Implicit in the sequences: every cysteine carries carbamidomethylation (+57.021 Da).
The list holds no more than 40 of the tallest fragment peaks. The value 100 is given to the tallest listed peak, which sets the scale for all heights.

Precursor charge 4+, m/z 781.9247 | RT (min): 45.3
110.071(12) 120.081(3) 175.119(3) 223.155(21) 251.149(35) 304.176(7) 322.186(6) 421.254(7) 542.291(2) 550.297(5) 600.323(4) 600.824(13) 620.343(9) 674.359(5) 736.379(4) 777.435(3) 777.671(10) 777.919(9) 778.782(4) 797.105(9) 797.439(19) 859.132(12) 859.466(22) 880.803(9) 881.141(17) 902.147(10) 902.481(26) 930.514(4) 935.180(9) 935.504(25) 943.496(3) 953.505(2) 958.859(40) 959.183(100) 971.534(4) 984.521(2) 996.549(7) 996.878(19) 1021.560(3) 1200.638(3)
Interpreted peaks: {"y1 +R": 175.119, "y12++": 620.343, "y16+++": 542.291, "y23+++": 797.105, "y24+++ +W": 859.132, "y25+++ +E": 902.147, "y28+++ +LAV": 996.549, "b2 +HL": 251.149, "b3 +A": 322.186, "b4 +V": 421.254, "b5 +E": 550.297, "b6 +W": 736.379, "b17++": 943.496, "y9-NH3": 971.534, "b3-H2O": 304.176, "a2": 223.155, "precursor-NH3++++": 777.671, "H immonium": 110.071, "precursor-NH3++++ M+1": 777.919, "y23+++ M+1": 797.439, "y24+++ M+1": 859.466, "y25+++ M+1": 902.481, "y28+++ M+1": 996.878}
Possible peptides:
* HLAVEWGPQNIRVNSLAPGPISGTEGLRR, 0.90
Monoisotopic mass: 3123.6690 Da | Precursor mass error: +0.2 ppm | Intensity explained: 51% | Species: Homo sapiens

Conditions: The sample derives from Homo sapiens. Protease for the digest: trypsin. Fragmentation was carried out by HCD.